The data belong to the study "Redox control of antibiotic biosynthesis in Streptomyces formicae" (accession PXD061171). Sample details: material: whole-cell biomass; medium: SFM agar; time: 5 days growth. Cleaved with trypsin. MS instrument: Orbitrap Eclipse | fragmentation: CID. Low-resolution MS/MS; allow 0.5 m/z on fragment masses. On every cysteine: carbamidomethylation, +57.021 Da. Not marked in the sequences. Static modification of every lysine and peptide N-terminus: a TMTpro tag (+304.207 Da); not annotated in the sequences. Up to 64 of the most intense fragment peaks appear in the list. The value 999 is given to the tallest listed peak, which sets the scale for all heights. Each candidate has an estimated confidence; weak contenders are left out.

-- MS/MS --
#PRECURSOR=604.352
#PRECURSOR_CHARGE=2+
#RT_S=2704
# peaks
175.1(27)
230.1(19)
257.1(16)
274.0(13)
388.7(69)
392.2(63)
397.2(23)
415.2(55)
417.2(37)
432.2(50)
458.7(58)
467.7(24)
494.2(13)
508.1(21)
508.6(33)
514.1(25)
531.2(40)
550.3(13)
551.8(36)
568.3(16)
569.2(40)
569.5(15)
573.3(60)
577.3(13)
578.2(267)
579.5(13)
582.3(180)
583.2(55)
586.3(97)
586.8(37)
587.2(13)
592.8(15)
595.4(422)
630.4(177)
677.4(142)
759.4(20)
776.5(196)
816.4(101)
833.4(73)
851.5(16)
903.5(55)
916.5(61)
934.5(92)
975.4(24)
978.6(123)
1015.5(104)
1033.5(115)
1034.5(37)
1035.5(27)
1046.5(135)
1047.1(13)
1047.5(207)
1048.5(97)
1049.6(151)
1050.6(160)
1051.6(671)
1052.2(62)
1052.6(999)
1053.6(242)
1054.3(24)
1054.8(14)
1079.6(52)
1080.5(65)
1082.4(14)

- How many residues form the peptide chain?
  Its length is 9 residues.

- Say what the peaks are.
  175.1 is y1+, 392.2 is b1+, 415.2 is y4-NH3+, 432.2 is y4+, 531.2 is y5+, 578.2 is b3+, 595.4 is parent-H2O++, 630.4 is y6+, 677.4 is b4+, 759.4 is y7+, 776.5 is b5+, 816.4 is y8+, 833.4 is b6+, 916.5 is b7-H2O+, 934.5 is b7+, 1015.5 is b8-H2O+, 1033.5 is b8+, 1034.5 is b8+ M+1

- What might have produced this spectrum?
  SGEVVGTVR, very high

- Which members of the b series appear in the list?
  b1, b3, b4, b5, b6, b7 and b8.

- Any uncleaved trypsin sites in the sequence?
  No.

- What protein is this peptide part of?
  Xylulose kinase (xylB, A0A291Q227), residues 215 to 223.